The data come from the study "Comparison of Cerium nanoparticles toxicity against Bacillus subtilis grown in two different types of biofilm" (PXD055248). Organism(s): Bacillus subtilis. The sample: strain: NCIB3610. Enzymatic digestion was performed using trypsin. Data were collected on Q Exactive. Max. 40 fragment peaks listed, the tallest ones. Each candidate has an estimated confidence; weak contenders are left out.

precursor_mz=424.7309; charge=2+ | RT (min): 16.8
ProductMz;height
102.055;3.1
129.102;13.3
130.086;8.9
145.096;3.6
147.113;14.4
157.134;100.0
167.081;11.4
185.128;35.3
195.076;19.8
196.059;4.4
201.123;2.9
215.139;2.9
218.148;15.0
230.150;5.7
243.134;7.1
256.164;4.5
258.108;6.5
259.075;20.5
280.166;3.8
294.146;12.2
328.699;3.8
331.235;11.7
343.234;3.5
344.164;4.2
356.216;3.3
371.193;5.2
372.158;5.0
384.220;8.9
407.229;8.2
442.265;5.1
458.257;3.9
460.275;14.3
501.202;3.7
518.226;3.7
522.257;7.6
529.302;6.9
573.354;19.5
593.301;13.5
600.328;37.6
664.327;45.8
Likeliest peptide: ALAADLM[+15.9949]K
Match confidence: 99%
Mods: oxidation on M7
Monoisotopic mass: 847.4473 Da
Error: -0.1 ppm
Backbone bonds with an ion: 6 of 7
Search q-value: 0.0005
From protein: Fumarate hydratase class II (fumC, P07343)
Protein positions: 281-288
Precursor neutral mass: 847.447 Da
Stretches of unproven order: A1-L2
Fragment assignments: 129.102 [y1-H2O] | 130.086 [y1-NH3] | 147.113 [y1] | 157.134 [a2] | 185.128 [b2] | 230.150 [y2-CH4SO] | 256.164 [b3] | 258.108 [AAD internal] | 294.146 [y2] | 343.234 [y3-CH4SO] | 371.193 [LAAD internal] | 407.229 [y3] | 458.257 [y4-CH4SO] | 522.257 [y4] | 593.301 [y5] | 600.328 [y6-CH4SO] | 664.327 [y6]